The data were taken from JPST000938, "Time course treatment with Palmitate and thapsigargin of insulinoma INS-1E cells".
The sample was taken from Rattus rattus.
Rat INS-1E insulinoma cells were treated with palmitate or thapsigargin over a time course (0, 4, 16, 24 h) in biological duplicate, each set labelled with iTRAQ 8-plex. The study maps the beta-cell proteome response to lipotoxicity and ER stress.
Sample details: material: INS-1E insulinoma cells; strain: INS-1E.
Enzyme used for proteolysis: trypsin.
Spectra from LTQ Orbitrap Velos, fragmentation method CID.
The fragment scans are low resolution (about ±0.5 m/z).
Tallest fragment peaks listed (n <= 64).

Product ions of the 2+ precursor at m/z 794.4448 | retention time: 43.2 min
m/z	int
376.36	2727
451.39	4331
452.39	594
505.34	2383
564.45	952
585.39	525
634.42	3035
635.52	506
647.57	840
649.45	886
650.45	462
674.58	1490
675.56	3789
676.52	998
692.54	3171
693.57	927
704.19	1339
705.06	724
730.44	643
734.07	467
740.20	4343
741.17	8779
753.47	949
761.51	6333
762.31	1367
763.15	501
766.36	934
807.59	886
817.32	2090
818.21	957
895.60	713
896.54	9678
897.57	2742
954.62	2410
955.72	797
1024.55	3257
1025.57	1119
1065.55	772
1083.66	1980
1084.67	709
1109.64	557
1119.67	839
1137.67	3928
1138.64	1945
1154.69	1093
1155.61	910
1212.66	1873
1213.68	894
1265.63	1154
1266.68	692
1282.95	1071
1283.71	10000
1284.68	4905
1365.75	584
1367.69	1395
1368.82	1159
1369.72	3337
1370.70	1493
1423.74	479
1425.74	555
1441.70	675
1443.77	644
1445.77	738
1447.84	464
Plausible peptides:
- (+304.21)-AEEFDQIK(+304.21)	high, 99%
Modified residues: an iTRAQ 8-plex tag on the N-terminus and an iTRAQ 8-plex tag on K8 | Calculated monoisotopic mass: 1586.8765 Da | Explained intensity: 45% | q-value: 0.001 | Stretches of unproven order: none
Peak annotations: 376.36 [b1] | 451.39 [y1] | 452.39 [y1 isotope] | 505.34 [b2] | 564.45 [y2] | 634.42 [b3] | 635.52 [b3 isotope] | 674.58 [y3-H2O] | 692.54 [y3] | 693.57 [y3 isotope] | 753.47 [a4] | 807.59 [y4] | 896.54 [b5] | 897.57 [b5 isotope] | 954.62 [y5] | 955.72 [y5 isotope] | 1024.55 [b6] | 1025.57 [b6 isotope] | 1065.55 [y6-H2O] | 1083.66 [y6] | 1084.67 [y6 isotope] | 1109.64 [a7] | 1119.67 [b7-H2O] | 1137.67 [b7] | 1138.64 [b7 isotope] | 1212.66 [y7] | 1213.68 [y7 isotope]